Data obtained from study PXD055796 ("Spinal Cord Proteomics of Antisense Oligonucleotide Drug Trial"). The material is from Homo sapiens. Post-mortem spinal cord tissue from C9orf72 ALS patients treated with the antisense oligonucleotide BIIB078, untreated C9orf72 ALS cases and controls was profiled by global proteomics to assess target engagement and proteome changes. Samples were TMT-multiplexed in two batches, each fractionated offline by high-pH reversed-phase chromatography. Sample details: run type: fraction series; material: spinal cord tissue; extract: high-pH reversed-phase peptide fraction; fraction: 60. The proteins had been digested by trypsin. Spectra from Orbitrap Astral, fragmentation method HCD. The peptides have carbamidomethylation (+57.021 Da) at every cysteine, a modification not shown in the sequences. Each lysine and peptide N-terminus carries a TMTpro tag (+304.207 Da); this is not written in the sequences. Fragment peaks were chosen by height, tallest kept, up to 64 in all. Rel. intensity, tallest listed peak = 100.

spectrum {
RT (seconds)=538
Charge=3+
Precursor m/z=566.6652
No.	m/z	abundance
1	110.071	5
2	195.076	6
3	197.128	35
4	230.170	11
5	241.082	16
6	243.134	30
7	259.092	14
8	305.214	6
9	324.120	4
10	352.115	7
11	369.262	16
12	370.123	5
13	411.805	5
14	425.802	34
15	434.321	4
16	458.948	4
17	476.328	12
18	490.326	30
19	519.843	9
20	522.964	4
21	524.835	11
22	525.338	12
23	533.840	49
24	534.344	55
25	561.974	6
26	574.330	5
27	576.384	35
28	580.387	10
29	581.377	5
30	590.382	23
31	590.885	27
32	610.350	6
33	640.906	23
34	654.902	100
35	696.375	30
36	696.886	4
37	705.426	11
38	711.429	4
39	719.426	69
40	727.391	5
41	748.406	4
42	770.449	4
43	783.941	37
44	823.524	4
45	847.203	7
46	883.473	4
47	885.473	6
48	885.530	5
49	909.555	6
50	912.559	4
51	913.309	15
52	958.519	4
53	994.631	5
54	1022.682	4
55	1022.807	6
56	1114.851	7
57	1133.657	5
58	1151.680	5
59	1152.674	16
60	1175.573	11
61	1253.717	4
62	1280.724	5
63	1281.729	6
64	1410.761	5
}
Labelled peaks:
369.26,b1++
425.80,b2++
490.33,b3++
533.84,b4++
590.38,b5++
654.90,b6++
719.43,b7++
783.94,b8++
243.13,y2-H2O
524.84,b4-H2O++
581.38,b5-H2O++
241.08,internal EE-H2O
259.09,internal EE
305.21,whole tag
525.34,b4-H2O++ 13C
534.34,b4++ 13C
590.89,b5++ 13C
First choice: KIESLEEEI [confident]
Elemental formula: C63[13C]14H130N12[15N]4O25 | Calculated mass: 1696.9744 Da | Mass error: -0.4 ppm | Share of listed intensity explained: 58% | Cleavage: one end was not made by the enzyme